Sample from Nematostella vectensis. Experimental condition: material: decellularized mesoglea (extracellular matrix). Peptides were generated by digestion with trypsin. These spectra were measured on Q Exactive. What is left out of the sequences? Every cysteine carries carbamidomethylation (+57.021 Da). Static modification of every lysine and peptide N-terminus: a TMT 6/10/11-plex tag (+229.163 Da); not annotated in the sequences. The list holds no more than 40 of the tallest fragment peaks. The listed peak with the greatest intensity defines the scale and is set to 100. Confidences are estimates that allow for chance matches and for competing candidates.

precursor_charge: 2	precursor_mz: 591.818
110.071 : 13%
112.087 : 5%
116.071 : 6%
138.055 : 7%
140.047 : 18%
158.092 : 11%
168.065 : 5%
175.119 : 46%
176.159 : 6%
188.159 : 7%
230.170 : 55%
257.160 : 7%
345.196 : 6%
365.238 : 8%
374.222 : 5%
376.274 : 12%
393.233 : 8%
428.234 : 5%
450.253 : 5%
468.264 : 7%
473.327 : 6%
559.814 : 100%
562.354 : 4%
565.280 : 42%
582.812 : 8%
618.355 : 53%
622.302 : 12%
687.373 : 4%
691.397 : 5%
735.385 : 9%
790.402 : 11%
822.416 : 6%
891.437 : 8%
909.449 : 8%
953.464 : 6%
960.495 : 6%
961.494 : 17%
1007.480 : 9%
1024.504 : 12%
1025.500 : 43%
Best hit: YGN(deam)GLSSVR - confident
Modified residues: deamidation on N3; Chemical formula: C48[13C]4H84N13[15N]O17; Matched intensity: 50%; Protein's organism: Nematostella vectensis
Fragment assignments: immonium R-17 = 112.087, y(1)-17 = 158.092, y(1) = 175.119, intact tag = 230.170, y(2)-17 = 257.160, a(1) = 365.238, b(1) = 393.233, b(2) = 450.253, b(3) = 565.280, prec-18^2 = 582.812, y(6) = 618.355, b(4) = 622.302, b(5) = 735.385, y(8) = 790.402, b(6) = 822.416, b(7)-18 = 891.437, b(7) = 909.449